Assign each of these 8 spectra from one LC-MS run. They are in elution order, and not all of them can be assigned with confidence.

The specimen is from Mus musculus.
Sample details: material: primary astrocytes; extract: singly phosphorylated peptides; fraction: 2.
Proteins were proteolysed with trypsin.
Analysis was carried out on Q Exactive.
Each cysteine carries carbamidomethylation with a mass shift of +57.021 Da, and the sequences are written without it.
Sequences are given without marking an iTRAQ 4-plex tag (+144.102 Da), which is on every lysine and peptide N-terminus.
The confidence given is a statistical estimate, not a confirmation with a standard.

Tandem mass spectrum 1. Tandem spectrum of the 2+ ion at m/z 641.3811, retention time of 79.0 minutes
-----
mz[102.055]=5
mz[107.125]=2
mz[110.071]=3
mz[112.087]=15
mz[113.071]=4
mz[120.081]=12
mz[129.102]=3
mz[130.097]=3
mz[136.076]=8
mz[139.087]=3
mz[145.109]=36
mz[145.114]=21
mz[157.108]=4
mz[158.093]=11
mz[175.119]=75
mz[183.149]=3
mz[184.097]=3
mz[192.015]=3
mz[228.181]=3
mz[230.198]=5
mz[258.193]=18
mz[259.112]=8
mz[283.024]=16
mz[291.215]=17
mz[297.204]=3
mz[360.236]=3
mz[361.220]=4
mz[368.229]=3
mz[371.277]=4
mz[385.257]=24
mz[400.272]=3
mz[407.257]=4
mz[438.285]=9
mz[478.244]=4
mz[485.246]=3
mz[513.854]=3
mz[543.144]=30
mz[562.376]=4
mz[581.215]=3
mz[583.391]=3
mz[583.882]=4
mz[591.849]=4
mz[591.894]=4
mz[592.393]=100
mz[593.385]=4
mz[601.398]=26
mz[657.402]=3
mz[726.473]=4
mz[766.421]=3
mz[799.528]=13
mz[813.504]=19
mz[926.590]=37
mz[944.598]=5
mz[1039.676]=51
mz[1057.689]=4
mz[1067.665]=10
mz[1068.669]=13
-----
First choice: IISKS(ph)PLR, probability 0.95
Share of listed intensity explained: 54%
Bond coverage: 4 of 7
Protein match: Telomere-associated protein RIF1 (Rif1, Q6PR54)
Interpreted peaks:
m/z 112.087: imm R-NH3
m/z 145.109: whole tag
m/z 157.108: y1-H2O
m/z 158.093: y1-NH3
m/z 175.119: y1
m/z 230.198: a1
m/z 258.193: b1
m/z 360.236: internal SK
m/z 368.229: y3-NH3
m/z 371.277: b2
m/z 385.257: y3
m/z 400.272: b5-H3PO4++
m/z 407.257: y6-H3PO4++
m/z 592.393: prec-H3PO4++
m/z 726.473: y5-H3PO4
m/z 799.528: b5-H3PO4
m/z 813.504: y6-H3PO4
m/z 926.590: y7-H3PO4

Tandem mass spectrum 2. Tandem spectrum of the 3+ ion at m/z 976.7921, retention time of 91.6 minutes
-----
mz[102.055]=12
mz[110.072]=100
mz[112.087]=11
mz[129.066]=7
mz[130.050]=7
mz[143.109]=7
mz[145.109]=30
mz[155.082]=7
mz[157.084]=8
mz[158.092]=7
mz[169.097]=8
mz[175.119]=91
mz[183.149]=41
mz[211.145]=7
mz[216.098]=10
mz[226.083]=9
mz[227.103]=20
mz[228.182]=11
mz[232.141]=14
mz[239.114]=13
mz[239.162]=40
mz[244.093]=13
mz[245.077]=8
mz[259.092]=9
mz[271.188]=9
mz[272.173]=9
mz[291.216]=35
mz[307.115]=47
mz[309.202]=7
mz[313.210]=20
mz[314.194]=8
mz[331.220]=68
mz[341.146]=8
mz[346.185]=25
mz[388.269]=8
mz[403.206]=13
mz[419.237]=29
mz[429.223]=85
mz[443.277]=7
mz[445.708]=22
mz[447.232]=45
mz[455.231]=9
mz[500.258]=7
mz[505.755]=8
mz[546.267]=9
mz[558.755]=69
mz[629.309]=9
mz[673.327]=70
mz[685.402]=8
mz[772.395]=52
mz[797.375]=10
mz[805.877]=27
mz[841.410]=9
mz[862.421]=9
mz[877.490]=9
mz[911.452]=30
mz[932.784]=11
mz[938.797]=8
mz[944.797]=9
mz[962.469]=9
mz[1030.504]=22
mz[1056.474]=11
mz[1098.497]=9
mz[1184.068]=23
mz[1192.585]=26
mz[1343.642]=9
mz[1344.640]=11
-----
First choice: SNTPEVHTPLPISQS(ph)PENESNDRR, probability 0.85 or SNTPEVHTPLPIS(ph)QSPENESNDRR, probability 0.10
Positional isomers that this scan does not fully resolve.
Share of listed intensity explained: 69%
Bond coverage: 11 of 23
Protein match: Histone-lysine N-methyltransferase 2A (Kmt2a, P55200)
Interpreted peaks (first sequence):
m/z 102.055: imm E
m/z 110.072: imm H
m/z 112.087: imm R-NH3
m/z 145.109: whole tag
m/z 158.092: y1-NH3
m/z 175.119: y1
m/z 183.149: internal PL-CO
m/z 211.145: internal PL
m/z 216.098: internal NT
m/z 226.083: internal EN-H2O
m/z 227.103: internal PE
m/z 232.141: b1
m/z 239.114: internal HT
m/z 244.093: internal EN
m/z 313.210: y2-H2O
m/z 314.194: y2-NH3
m/z 331.220: y2
m/z 341.146: internal PEN
m/z 346.185: b2
m/z 419.237: a3
m/z 429.223: b3-H2O
m/z 445.708: y7++
m/z 447.232: b3
m/z 455.231: b7++
m/z 505.755: b8++
m/z 558.755: y9++
m/z 629.309: y5-H2O
m/z 673.327: b5
m/z 772.395: b6
m/z 805.877: y14-H3PO4++
m/z 862.421: y15-H3PO4++
m/z 1098.497: y9-H2O
m/z 1192.585: y21-H3PO4++

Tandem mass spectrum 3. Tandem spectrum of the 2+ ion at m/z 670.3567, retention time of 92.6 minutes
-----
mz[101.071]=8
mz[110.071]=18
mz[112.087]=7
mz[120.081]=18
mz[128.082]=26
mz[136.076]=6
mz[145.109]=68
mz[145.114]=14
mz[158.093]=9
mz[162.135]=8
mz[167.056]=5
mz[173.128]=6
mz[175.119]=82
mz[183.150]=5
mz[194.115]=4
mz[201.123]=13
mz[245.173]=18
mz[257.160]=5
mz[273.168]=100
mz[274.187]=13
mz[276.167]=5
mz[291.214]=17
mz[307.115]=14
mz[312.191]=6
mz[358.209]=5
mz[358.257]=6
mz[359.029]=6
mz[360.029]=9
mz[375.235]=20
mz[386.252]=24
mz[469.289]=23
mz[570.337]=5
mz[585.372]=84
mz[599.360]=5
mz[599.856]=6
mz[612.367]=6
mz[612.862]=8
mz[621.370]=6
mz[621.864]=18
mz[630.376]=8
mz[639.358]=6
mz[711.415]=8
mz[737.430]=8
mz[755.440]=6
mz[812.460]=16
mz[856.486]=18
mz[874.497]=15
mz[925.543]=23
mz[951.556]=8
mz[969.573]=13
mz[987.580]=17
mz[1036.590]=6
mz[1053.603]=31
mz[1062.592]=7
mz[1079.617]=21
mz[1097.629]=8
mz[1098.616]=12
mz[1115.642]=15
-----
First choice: QITTS(ph)PITVR, probability 0.70 or QIT(ph)TSPITVR, probability 0.15 or QITT(ph)SPITVR, probability 0.10
Positional isomers that this scan does not fully resolve.
Protein match: Serine/threonine-protein kinase LATS1 (Lats1, Q8BYR2)
Interpreted peaks (first sequence):
m/z 101.071: imm Q
m/z 112.087: imm R-NH3
m/z 145.109: whole tag
m/z 158.093: y1-NH3
m/z 173.128: internal TV-CO
m/z 175.119: y1
m/z 201.123: internal TV
m/z 245.173: a1
m/z 257.160: y2-NH3
m/z 273.168: b1
m/z 274.187: y2
m/z 312.191: internal PIT
m/z 358.209: y3-NH3
m/z 358.257: a2
m/z 375.235: y3
m/z 386.252: b2
m/z 469.289: b3-H2O
m/z 570.337: b4-H2O
m/z 585.372: y5
m/z 621.370: prec-H3PO4++
m/z 755.440: y7-H3PO4
m/z 856.486: y8-H3PO4
m/z 969.573: y9-H3PO4

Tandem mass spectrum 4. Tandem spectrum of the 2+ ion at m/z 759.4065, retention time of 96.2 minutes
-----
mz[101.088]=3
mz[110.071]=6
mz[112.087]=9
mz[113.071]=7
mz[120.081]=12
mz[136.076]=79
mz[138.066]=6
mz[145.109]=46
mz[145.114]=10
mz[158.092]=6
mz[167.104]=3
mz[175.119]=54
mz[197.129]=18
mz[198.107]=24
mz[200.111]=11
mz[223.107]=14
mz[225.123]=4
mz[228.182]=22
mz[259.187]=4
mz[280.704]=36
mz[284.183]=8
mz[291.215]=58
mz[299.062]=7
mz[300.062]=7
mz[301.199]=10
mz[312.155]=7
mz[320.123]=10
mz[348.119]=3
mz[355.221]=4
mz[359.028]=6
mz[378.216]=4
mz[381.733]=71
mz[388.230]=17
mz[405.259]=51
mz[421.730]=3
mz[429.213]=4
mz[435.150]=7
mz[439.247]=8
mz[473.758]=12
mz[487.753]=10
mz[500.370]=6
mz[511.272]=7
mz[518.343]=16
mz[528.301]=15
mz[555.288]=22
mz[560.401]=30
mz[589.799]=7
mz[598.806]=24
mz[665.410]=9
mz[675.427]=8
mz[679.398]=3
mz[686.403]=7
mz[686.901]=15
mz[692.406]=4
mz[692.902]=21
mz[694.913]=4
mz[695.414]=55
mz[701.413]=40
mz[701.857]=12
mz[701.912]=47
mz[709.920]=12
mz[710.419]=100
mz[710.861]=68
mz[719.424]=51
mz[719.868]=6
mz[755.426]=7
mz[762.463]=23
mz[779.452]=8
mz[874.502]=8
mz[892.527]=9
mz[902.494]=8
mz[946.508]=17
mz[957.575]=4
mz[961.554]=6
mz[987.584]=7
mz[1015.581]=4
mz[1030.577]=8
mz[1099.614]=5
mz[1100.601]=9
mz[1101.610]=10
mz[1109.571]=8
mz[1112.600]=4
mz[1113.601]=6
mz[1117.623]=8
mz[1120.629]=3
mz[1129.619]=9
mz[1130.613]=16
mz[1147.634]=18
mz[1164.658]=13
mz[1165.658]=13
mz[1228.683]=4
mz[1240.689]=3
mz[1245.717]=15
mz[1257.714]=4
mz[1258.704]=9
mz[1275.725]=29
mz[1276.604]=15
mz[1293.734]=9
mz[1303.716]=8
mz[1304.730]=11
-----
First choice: RASS(ph)LNFLNK, probability 0.90 or RAS(ph)SLNFLNK, probability 0.05
Positional isomers that this scan does not fully resolve.
Share of listed intensity explained: 24%
Bond coverage: 6 of 9
Protein match: Kinesin light chain 2 (Klc2, O88448)
Interpreted peaks (first sequence):
m/z 112.087: imm R-NH3
m/z 120.081: imm F
m/z 145.109: whole tag
m/z 291.215: y1
m/z 355.221: b2-NH3
m/z 378.216: b6-H3PO4++
m/z 388.230: y2-NH3
m/z 405.259: y2
m/z 518.343: y3
m/z 528.301: b4-H3PO4
m/z 665.410: y4
m/z 710.419: prec-H3PO4++
m/z 755.426: b6-H3PO4
m/z 779.452: y5
m/z 892.527: y6
m/z 902.494: b7-H3PO4
m/z 961.554: y7-H3PO4
m/z 1015.581: b8-H3PO4
m/z 1129.619: b9-H3PO4

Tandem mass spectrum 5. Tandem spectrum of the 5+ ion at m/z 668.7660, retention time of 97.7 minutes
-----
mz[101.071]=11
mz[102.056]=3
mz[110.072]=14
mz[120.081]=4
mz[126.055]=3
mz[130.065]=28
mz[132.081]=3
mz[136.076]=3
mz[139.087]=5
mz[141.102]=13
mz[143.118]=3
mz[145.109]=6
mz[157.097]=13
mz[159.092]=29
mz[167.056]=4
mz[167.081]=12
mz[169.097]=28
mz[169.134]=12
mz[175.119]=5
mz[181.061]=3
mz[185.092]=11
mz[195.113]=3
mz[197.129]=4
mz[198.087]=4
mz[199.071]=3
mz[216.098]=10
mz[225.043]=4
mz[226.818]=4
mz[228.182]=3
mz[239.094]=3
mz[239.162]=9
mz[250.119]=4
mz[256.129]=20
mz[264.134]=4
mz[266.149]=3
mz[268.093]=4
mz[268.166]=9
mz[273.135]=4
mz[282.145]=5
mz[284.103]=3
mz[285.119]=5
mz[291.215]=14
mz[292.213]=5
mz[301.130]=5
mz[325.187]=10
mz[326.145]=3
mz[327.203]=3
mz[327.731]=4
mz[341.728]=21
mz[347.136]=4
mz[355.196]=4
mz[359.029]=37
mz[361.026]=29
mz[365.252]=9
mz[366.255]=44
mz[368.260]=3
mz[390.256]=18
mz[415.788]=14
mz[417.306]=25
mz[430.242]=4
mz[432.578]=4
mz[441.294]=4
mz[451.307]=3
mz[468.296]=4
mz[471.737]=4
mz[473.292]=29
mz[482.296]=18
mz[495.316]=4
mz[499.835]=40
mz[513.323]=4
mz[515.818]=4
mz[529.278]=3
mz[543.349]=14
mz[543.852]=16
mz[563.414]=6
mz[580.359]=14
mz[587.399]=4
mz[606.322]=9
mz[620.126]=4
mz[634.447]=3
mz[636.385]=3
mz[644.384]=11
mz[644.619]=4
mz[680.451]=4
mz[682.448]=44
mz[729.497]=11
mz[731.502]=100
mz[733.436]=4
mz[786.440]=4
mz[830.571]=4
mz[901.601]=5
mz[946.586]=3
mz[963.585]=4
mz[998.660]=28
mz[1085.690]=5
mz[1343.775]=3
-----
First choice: KPPAPPSPVQSQS(ph)PSTNWSPAVPAKK, probability 0.65 or KPPAPPSPVQS(ph)QSPSTNWSPAVPAKK, probability 0.25
Positional isomers that this scan does not fully resolve.
Protein match: Serine/arginine repetitive matrix protein 1 (Srrm1, Q52KI8)
Interpreted peaks (first sequence):
m/z 101.071: imm Q
m/z 141.102: internal PA-CO
m/z 145.109: whole tag
m/z 157.097: internal PS-CO
m/z 159.092: imm W
m/z 167.081: internal PS-H2O
m/z 169.097: internal PA
m/z 169.134: internal PV-CO
m/z 185.092: internal PS
m/z 195.113: internal PP
m/z 197.129: internal PV
m/z 198.087: internal QS-H2O
m/z 216.098: internal QS
m/z 256.129: internal SPA
m/z 264.134: internal PPS-H2O
m/z 266.149: internal PPA
m/z 268.166: internal PAV
m/z 273.135: internal NW-CO
m/z 282.145: internal PPS
m/z 291.215: y1
m/z 301.130: internal NW
m/z 325.187: internal PVQ
m/z 341.728: b4++
m/z 355.196: internal SPAV
m/z 366.255: y4++
m/z 390.256: b5++
m/z 415.788: y5++
m/z 417.306: b1
m/z 441.294: internal PAK
m/z 451.307: y6++
m/z 473.292: b7-H2O++
m/z 482.296: b7++
m/z 499.835: y7++
m/z 543.349: y8++
m/z 543.852: y8++ M+1
m/z 563.414: y2
m/z 580.359: b9++
m/z 606.322: internal PPSPVQ
m/z 634.447: y3
m/z 636.385: y9++
m/z 644.384: b10++
m/z 682.448: b4
m/z 731.502: y4
m/z 786.440: b13-H3PO4++
m/z 830.571: y5
m/z 901.601: y6
m/z 963.585: b7
m/z 998.660: y7
m/z 1085.690: y8

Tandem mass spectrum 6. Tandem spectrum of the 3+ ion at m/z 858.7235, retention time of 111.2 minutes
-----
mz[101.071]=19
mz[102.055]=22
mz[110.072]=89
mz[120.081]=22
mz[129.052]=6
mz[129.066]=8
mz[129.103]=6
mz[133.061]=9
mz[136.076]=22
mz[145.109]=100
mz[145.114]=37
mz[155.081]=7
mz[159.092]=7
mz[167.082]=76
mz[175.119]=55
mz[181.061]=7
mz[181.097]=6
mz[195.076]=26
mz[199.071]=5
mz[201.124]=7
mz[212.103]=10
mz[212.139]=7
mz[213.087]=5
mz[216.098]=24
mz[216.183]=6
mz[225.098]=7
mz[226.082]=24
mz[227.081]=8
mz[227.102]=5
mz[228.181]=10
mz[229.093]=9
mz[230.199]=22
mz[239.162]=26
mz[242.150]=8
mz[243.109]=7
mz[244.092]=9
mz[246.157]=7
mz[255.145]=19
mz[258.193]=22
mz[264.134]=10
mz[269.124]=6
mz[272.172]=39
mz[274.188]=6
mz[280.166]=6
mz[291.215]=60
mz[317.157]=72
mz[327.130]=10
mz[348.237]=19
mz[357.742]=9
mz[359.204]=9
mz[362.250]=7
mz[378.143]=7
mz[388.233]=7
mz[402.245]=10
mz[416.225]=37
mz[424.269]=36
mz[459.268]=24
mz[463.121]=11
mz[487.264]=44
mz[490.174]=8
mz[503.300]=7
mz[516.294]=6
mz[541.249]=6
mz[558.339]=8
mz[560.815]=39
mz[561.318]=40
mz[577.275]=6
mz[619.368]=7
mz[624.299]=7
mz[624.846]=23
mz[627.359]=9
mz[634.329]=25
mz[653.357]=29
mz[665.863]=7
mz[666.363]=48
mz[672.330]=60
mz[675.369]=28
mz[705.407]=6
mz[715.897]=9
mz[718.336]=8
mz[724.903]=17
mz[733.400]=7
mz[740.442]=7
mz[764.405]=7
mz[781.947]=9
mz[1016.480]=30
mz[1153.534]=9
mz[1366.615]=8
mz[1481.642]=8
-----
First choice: LPS(ph)PPNTVDM(ox)EHGTWPSESPR, probability 0.85 or LPSPPNT(ph)VDM(ox)EHGTWPSESPR, probability 0.05
Positional isomers that this scan does not fully resolve.
Share of listed intensity explained: 31%
Bond coverage: 7 of 20
Protein match: Protein prune homolog 2 (Prune2, Q52KR3)
Interpreted peaks (first sequence):
m/z 102.055: imm E
m/z 110.072: imm H
m/z 145.109: whole tag
m/z 159.092: imm W
m/z 175.119: y1
m/z 230.199: a1
m/z 255.145: y2-NH3
m/z 258.193: b1
m/z 272.172: y2
m/z 359.204: y3
m/z 424.269: b3-H3PO4
m/z 577.275: y10++
m/z 624.299: internal PPNTVD
m/z 672.330: y6
m/z 1016.480: y9
m/z 1153.534: y10

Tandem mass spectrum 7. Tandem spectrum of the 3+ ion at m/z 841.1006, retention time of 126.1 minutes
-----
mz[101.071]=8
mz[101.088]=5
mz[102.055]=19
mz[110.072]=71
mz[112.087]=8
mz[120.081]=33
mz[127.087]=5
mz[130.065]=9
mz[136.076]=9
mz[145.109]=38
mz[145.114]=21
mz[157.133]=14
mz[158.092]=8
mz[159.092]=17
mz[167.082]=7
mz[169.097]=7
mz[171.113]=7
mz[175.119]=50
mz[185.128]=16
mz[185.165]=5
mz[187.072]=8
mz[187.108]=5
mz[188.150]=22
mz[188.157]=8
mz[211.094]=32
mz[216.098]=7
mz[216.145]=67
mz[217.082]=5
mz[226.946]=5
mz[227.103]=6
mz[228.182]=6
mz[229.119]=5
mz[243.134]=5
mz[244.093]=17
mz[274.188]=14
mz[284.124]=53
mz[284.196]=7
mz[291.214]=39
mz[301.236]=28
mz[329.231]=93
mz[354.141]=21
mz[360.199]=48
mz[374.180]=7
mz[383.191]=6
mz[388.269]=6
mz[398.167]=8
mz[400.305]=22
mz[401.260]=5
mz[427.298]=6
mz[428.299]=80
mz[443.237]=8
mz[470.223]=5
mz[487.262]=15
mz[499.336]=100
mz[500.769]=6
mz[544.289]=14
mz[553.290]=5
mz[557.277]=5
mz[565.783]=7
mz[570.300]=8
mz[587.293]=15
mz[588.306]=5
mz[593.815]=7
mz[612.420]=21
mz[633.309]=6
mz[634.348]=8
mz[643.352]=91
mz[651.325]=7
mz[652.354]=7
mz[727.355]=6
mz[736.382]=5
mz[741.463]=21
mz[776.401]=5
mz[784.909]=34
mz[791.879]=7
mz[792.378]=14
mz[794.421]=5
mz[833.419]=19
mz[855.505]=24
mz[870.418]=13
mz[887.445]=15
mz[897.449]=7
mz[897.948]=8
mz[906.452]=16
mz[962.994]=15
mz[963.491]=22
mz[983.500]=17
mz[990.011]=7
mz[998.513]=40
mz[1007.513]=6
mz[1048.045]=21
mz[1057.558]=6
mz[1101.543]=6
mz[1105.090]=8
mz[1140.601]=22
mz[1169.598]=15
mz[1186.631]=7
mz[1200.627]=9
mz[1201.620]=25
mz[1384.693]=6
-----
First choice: AIVAIENPADVSVISSRNT(ph)GQR, probability 0.90
Share of listed intensity explained: 63%
Bond coverage: 9 of 21
Protein match: Small ribosomal subunit protein uS2 (Rpsa, P14206)
Interpreted peaks:
m/z 101.071: imm Q
m/z 102.055: imm E
m/z 112.087: imm R-NH3
m/z 145.109: whole tag
m/z 157.133: internal AI-CO
m/z 158.092: y1-NH3
m/z 169.097: internal PA
m/z 171.113: internal VA
m/z 175.119: y1
m/z 185.128: internal AI
m/z 187.072: internal AD
m/z 187.108: internal VS
m/z 188.150: a1
m/z 216.098: internal EN-CO
m/z 216.145: b1
m/z 243.134: internal IE
m/z 244.093: internal EN
m/z 284.124: internal PAD
m/z 284.196: internal IVA
m/z 301.236: a2
m/z 329.231: b2
m/z 360.199: y3
m/z 383.191: internal PADV
m/z 398.167: internal NPAD
m/z 400.305: a3
m/z 428.299: b3
m/z 443.237: y4-H3PO4
m/z 470.223: internal PADVS
m/z 499.336: b4
m/z 500.769: y9-H3PO4++
m/z 557.277: y5-H3PO4
m/z 593.815: y11-H3PO4++
m/z 612.420: b5
m/z 643.352: y12-H3PO4++
m/z 736.382: y14-H3PO4++
m/z 741.463: b6
m/z 784.909: y15-H3PO4++
m/z 855.505: b7
m/z 887.445: y8-H3PO4
m/z 906.452: y17-H3PO4++
m/z 962.994: y18-H3PO4++
m/z 963.491: y18-H3PO4++ M+1
m/z 998.513: y19-H3PO4++
m/z 1048.045: y20-H3PO4++
m/z 1101.543: b20-NH3++
m/z 1186.631: y11-H3PO4

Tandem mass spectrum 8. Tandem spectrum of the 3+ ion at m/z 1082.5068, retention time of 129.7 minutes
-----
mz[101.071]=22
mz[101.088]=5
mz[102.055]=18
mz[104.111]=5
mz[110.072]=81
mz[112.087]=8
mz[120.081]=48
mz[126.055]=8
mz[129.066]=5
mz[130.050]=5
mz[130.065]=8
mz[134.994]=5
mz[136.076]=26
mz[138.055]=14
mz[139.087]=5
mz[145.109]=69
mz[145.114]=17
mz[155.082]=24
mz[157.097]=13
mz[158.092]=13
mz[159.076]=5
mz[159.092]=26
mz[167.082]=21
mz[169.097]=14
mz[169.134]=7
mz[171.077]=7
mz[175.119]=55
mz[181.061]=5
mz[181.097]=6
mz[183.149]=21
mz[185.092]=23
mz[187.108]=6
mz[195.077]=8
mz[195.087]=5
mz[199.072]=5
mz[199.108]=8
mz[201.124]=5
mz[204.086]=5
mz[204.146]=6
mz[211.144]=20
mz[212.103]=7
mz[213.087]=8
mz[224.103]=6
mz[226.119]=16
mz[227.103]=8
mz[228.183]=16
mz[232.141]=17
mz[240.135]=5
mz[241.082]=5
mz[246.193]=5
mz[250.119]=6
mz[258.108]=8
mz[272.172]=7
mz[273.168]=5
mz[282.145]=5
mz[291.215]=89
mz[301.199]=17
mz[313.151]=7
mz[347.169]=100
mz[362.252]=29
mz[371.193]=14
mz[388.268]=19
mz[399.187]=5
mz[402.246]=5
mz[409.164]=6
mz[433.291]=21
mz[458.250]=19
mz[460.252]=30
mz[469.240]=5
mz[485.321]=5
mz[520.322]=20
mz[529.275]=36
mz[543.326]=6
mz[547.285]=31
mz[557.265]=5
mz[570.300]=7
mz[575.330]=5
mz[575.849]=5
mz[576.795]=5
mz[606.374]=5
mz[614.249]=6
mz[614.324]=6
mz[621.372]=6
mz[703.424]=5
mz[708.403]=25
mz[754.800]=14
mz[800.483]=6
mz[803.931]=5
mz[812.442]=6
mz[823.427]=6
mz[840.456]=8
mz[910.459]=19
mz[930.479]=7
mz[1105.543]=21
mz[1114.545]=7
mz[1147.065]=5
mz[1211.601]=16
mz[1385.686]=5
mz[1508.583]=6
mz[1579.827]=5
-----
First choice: SDISPLT(ph)PRESSPLYS(ph)PGFSDSTSAAK, probability 0.75 or SDISPLTPRESS(ph)PLYS(ph)PGFSDSTSAAK, probability 0.05 or SDISPLT(ph)PRESS(ph)PLYSPGFSDSTSAAK, probability 0.05
Positional isomers that this scan does not fully resolve.
Protein match: Microtubule-associated protein 1B (Map1b, P14873)
Interpreted peaks (first sequence):
m/z 102.055: imm E
m/z 112.087: imm R-NH3
m/z 120.081: imm F
m/z 136.076: imm Y
m/z 145.109: whole tag
m/z 204.146: a1
m/z 232.141: b1
m/z 291.215: y1
m/z 347.169: b2
m/z 362.252: y2
m/z 433.291: y3
m/z 460.252: b3
m/z 520.322: y4
m/z 547.285: b4
m/z 557.265: internal PRESS
m/z 621.372: y5
m/z 708.403: y6
m/z 803.931: b14-H3PO4++
m/z 823.427: y7
m/z 840.456: b7-H3PO4
m/z 910.459: y8
m/z 1105.543: y20-H3PO4++
m/z 1114.545: y10
m/z 1211.601: y11